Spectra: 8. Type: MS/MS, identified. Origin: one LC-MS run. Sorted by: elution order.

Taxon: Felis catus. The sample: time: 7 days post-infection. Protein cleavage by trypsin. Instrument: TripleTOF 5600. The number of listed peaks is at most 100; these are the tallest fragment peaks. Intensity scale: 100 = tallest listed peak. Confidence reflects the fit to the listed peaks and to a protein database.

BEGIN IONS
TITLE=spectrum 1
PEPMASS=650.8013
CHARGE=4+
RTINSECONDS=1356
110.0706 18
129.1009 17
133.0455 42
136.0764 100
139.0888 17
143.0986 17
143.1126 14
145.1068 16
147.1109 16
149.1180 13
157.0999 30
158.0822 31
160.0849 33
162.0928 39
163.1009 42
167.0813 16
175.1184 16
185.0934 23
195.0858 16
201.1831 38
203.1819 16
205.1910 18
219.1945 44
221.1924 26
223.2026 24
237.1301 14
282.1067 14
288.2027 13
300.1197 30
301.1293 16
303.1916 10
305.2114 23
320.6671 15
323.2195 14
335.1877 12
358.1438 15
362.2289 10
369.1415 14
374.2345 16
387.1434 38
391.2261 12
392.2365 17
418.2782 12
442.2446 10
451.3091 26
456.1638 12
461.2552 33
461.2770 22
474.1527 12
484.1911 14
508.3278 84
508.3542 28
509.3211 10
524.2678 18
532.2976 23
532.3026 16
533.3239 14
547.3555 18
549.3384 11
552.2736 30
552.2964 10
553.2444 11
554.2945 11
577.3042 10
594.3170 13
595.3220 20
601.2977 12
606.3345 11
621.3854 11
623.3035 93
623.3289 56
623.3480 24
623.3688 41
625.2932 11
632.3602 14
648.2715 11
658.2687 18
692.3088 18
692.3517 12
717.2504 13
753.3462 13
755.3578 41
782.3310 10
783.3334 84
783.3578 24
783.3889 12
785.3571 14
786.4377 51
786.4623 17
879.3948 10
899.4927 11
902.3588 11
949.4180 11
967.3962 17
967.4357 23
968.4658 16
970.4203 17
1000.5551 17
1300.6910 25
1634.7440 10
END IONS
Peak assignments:
623.3688	y3 +DGK(+304.21)
786.4377	y4 +Y
1000.5551	y6 +TL
552.2736	b2 +(+304.21)-SC(+57.02)
623.3035	b3 +A
783.3334	b4 +C(+57.02)
967.4357	b6 +PS
606.3345	y3-NH3
949.4180	b6-H2O
595.3220	a3
282.1067	internal PSD-H2O
300.1197	internal PSD
136.0764	Y immonium
305.2114	intact tag
Assignment: (+304.21)-SC(+57.02)AC(+57.02)PSPSDSSC(+57.02)TLYDGK(+304.21)
Confidence in the match: 0.90
Monoisotopic mass: 2599.1814 Da | Mass error: -2.0 ppm | Bonds covered: 7 of 17 | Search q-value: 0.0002

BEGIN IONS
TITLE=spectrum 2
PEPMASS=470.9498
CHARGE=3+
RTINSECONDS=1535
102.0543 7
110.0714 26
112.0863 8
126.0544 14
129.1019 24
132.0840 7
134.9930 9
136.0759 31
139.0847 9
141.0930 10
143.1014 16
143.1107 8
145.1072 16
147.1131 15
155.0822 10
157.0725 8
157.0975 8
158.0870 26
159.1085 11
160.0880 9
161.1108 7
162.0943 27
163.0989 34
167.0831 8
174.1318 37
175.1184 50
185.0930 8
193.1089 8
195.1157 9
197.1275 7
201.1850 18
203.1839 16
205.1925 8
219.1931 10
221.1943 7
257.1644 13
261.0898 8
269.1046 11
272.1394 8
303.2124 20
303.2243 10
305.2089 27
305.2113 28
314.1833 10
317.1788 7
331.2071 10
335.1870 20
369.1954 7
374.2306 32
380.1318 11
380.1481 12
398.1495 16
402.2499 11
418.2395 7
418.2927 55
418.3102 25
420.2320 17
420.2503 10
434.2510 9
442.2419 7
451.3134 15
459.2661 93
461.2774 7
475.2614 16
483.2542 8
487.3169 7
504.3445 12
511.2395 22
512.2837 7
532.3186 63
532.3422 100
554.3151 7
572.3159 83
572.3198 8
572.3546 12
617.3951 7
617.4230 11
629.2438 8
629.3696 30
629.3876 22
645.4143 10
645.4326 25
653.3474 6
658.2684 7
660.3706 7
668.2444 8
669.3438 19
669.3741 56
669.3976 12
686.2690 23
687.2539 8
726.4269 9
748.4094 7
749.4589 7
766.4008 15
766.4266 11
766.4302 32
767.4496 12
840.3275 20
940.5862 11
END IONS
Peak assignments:
175.1184	y1 +R
475.2614	y4 +SVN
572.3159	y5 +P
669.3741	y6 +P
335.1870	y6++
766.4266	y7 +P
418.2927	b1 +(+304.21)-I
532.3422	b2 +N
645.4326	b3 +I
272.1394	y2-NH3
554.3151	y5-H2O
748.4094	y7-H2O
504.3445	a2
617.4230	a3
112.0863	R-NH3 immonium
305.2113	intact tag
Assignment: (+304.21)-INIPPPSVNR
Confidence in the match: 0.99
Monoisotopic mass: 1409.8298 Da | Mass error: -1.5 ppm | Bonds covered: 7 of 9 | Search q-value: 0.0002

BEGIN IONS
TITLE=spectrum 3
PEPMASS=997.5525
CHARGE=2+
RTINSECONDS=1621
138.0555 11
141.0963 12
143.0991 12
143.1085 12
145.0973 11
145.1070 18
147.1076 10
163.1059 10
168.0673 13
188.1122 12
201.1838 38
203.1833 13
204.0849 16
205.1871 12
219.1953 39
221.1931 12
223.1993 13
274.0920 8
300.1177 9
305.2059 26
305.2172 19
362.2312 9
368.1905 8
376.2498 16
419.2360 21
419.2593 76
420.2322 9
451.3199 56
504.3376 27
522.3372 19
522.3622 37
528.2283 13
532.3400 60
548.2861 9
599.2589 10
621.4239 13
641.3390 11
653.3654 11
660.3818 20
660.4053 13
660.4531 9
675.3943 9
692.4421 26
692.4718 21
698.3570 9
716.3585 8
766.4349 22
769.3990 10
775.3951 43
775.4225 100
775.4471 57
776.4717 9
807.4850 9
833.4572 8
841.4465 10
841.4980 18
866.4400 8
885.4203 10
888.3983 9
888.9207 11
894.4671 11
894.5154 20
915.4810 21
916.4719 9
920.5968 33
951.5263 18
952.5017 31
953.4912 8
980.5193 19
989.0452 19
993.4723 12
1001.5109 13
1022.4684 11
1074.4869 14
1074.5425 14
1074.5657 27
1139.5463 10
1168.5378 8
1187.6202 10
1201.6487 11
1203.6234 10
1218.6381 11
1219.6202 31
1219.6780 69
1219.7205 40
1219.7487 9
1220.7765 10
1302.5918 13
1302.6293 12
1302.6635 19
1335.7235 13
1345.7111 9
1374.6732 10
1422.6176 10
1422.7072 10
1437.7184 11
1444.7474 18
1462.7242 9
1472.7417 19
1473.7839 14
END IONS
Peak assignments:
451.3199	y1 +K(+304.21)
522.3622	y2 +A
621.4239	y3 +V
692.4718	y4 +A
807.4850	y5 +D
1219.6780	y9
419.2593	b1 +(+304.21)-N
532.3400	b2 +I
660.4053	b3 +Q
775.4225	b4 +D
1074.5425	b7 +PSD
1187.6202	b8 +L
1302.6635	b9 +D
1472.7417	b11 +AV
1444.7474	y11-H2O
504.3376	a2
989.0452	precursor-NH3++
300.1177	internal DPS
528.2283	internal PSDLD
Assignment: (+304.21)-NIQDPSDLDAVAK(+304.21)
Confidence in the match: 0.99
Monoisotopic mass: 1993.0941 Da | Mass error: -1.9 ppm | Bonds covered: 10 of 12 | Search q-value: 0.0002

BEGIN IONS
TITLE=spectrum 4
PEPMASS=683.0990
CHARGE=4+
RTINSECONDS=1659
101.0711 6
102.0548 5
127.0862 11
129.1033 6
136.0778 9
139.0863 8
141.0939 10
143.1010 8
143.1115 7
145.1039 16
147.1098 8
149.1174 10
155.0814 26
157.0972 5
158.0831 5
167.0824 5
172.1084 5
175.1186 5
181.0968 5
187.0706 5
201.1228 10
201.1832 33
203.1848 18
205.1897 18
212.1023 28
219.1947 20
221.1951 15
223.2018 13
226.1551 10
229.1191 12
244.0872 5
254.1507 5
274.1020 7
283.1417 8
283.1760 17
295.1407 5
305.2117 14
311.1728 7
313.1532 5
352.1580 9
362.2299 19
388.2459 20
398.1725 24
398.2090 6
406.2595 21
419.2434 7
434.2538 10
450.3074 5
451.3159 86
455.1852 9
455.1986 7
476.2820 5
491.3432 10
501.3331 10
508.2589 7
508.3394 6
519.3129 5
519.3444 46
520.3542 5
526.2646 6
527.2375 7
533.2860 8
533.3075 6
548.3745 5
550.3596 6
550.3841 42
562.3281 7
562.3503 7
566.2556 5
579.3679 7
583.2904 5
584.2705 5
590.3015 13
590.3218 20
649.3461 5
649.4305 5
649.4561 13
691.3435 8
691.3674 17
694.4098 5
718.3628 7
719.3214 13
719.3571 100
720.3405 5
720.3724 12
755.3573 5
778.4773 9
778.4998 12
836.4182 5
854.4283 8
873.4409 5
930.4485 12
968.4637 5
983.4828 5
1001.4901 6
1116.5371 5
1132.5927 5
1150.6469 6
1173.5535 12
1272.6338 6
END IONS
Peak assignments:
451.3159	y1 +K(+304.21)
579.3679	y2 +Q
694.4098	y3 +D
854.4283	y4 +C(+57.02)
968.4637	y5 +N
406.2595	b1 +(+304.21)-T
519.3444	b2 +L
1132.5927	b8
562.3503	y2-NH3
836.4182	y4-H2O
501.3331	b2-H2O
491.3432	a2
101.0711	Q immonium
305.2117	intact tag
Assignment: (+304.21)-TLPTQDDGPSQAFVNC(+57.02)DQK(+304.21)
Confidence in the match: 0.90
Monoisotopic mass: 2728.3588 Da | Mass error: +3.0 ppm | Bonds covered: 8 of 18 | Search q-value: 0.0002

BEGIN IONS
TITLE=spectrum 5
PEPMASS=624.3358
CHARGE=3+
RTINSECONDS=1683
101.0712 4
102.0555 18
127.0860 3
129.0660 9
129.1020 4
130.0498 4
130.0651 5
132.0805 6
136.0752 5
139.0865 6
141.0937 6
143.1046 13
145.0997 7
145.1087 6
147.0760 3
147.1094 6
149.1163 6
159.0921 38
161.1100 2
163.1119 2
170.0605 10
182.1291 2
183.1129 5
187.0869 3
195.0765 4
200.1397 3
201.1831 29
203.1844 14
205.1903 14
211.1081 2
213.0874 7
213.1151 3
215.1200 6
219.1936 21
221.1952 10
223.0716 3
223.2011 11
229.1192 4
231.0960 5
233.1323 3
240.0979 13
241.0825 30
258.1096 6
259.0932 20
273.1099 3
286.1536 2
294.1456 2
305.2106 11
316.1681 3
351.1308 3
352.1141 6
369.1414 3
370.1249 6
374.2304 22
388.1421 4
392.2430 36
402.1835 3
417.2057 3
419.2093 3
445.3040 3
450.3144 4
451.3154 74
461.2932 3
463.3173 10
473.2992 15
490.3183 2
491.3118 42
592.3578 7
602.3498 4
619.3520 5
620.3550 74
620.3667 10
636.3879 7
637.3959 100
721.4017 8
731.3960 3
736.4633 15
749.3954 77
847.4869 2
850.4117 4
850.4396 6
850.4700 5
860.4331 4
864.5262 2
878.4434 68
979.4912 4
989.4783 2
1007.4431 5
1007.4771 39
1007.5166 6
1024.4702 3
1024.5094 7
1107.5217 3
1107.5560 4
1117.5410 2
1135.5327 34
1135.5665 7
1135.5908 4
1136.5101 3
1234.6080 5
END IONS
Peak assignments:
451.3154	y1 +K(+304.21)
637.3959	y2 +W
736.4633	y3 +V
864.5262	y4 +Q
392.2430	b1 +(+304.21)-S
491.3118	b2 +V
620.3550	b3 +E
749.3954	b4 +E
878.4434	b5 +E
1007.4771	b6 +E
1135.5327	b7 +Q
1234.6080	b8 +V
620.3667	y2-NH3
847.4869	y4-NH3
473.2992	b2-H2O
602.3498	b3-H2O
860.4331	b5-H2O
989.4783	b6-H2O
463.3173	a2
592.3578	a3
721.4017	a4
850.4396	a5
979.4912	a6
211.1081	internal VE-H2O
229.1192	internal VE
231.0960	internal EE-CO
240.0979	internal EQ-H2O
241.0825	internal EE-H2O
258.1096	internal EQ
259.0932	internal EE
286.1536	internal VW
101.0712	Q immonium
102.0555	E immonium
159.0921	W immonium
305.2106	intact tag
Assignment: (+304.21)-SVEEEEQVWK(+304.21)
Confidence in the match: 0.99
Monoisotopic mass: 1869.9934 Da | Mass error: -4.2 ppm | Bonds covered: 9 of 9 | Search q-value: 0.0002

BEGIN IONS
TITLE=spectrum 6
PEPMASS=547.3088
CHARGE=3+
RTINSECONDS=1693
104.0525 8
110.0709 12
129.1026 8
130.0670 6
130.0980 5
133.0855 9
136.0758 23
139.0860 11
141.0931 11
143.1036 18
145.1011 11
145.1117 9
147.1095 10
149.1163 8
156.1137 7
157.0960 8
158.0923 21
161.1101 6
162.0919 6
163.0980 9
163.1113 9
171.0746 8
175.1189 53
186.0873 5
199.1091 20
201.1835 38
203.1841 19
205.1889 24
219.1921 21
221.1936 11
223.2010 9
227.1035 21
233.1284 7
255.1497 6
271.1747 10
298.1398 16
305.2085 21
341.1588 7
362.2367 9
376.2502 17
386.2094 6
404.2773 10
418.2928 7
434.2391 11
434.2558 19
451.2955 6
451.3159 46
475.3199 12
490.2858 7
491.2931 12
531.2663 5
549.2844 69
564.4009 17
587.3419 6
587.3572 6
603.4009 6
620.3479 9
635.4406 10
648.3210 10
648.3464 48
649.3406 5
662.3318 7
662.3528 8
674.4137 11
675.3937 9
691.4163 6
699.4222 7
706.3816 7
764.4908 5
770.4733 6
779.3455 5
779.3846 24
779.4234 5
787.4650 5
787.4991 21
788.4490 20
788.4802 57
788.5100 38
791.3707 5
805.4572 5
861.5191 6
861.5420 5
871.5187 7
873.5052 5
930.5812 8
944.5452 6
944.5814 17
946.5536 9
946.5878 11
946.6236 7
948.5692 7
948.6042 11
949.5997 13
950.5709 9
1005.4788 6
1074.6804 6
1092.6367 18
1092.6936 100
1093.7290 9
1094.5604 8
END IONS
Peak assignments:
451.3159	y1 +K(+304.21)
564.4009	y2 +L
635.4406	y3 +A
764.4908	y4 +E
861.5420	y5 +P
434.2558	b1 +(+304.21)-E
549.2844	b2 +D
648.3464	b3 +V
779.3846	b4 +M
1005.4788	b6 +PE
531.2663	b2-H2O
620.3479	a3
104.0525	M immonium
Assignment: (+304.21)-EDVMPEALK(+304.21)
Confidence in the match: 0.99
Monoisotopic mass: 1638.9112 Da | Mass error: -4.0 ppm | Bonds covered: 8 of 8 | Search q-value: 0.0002

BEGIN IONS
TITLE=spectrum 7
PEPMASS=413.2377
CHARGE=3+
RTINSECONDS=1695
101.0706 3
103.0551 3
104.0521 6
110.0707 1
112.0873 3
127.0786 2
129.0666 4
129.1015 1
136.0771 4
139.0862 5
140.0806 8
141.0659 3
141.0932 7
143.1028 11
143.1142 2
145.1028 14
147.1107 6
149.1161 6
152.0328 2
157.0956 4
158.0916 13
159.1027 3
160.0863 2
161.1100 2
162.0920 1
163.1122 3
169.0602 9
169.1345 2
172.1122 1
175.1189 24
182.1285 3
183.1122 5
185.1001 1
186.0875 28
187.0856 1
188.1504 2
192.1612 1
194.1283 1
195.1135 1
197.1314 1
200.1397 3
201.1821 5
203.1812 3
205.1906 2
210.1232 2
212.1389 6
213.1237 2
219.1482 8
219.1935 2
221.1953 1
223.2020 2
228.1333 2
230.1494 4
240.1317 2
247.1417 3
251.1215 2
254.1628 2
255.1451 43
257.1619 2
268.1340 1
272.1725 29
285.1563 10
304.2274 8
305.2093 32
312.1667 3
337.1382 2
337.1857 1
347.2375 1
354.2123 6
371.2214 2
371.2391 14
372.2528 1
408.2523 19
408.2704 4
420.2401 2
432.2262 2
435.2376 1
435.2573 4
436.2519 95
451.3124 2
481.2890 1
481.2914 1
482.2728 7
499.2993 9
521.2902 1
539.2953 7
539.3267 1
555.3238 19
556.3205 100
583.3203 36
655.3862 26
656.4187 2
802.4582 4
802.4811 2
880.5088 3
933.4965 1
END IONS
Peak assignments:
175.1189	y1 +R
272.1725	y2 +P
371.2391	y3 +V
499.2993	y4 +Q
556.3205	y5 +G
655.3862	y6 +V
802.4582	y7 +F
436.2519	b1 +(+304.21)-M
583.3203	b2 +F
158.0916	y1-NH3
254.1628	y2-H2O
255.1451	y2-NH3
354.2123	y3-NH3
481.2890	y4-H2O
482.2728	y4-NH3
539.2953	y5-NH3
408.2523	a1
555.3238	a2
129.1015	internal VG-CO
157.0956	internal VG
186.0875	internal GQ
200.1397	internal QV-CO
219.1482	internal FV-CO
228.1333	internal QV
247.1417	internal FV
285.1563	internal VGQ
432.2262	internal FVGQ
101.0706	Q immonium
104.0521	M immonium
112.0873	R-NH3 immonium
Assignment: (+304.21)-MFVGQVPR
Confidence in the match: 0.99
Monoisotopic mass: 1236.6956 Da | Mass error: -3.5 ppm | Bonds covered: 7 of 7 | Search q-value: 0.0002

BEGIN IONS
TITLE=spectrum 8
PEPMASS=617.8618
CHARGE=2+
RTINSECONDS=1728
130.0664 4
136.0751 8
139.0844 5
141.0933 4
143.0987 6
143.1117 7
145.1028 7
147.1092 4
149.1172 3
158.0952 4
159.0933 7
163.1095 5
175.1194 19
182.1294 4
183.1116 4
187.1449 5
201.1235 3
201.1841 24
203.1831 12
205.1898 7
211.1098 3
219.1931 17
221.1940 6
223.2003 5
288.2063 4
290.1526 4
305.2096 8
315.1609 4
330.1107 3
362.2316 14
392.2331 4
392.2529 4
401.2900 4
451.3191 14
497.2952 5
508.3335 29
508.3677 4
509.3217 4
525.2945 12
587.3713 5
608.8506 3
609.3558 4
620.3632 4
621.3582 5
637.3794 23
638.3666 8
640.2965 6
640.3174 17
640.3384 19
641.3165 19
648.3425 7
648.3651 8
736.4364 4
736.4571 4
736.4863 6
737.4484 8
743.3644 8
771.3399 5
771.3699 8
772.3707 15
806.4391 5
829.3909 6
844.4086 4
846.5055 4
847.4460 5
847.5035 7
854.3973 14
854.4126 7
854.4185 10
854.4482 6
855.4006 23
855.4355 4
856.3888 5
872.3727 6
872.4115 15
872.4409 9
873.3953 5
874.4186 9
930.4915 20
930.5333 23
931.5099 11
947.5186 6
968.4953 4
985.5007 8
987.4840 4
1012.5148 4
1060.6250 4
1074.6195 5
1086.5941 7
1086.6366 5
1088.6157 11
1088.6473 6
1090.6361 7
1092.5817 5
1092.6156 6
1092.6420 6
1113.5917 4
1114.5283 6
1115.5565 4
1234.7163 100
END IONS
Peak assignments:
175.1194	y1 +R
288.2063	y2 +L
401.2900	y3 +L
587.3713	y4 +W
392.2529	b1 +(+304.21)-S
648.3651	b3 +QQ
947.5186	b5 +WL
1060.6250	b6 +L
158.0952	y1-NH3
930.4915	b5-NH3
620.3632	a3
608.8506	precursor-H2O++
609.3558	precursor-NH3++
159.0933	W immonium
Assignment: (+304.21)-SQQWLLR
Confidence in the match: 0.90
Monoisotopic mass: 1233.7137 Da | Mass error: -3.7 ppm | Bonds covered: 5 of 6 | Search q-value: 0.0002